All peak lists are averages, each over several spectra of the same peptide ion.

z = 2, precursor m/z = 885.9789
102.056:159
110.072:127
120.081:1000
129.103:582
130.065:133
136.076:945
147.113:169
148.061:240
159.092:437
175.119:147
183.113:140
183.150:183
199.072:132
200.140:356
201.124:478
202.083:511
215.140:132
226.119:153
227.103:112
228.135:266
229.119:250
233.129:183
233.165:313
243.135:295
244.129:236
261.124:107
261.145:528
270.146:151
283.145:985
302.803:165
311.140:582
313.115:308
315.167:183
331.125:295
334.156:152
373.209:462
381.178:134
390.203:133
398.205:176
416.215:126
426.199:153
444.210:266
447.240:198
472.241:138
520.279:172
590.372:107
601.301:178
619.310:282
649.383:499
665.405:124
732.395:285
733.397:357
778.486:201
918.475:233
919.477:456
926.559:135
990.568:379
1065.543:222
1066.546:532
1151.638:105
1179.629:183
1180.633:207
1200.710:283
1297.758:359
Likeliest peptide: YFYPPLPLFLFPEK
Estimated confidence: 99%
Formula: C94H127N15O19
Intensity explained: 37%
Assignments: 102.056: immonium E, 120.081: immonium F, 129.103: y1-H2O, 136.076: immonium Y, 147.113: y1, 283.145: a2, 311.140: b2, 373.209: y3, 520.279: y4, 649.383: y11++, 665.405: int PPLPLF, 990.568: y8, 1200.710: y10, 1297.758: y11

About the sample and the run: This sample is of Escherichia coli origin. Fragmentation: HCD.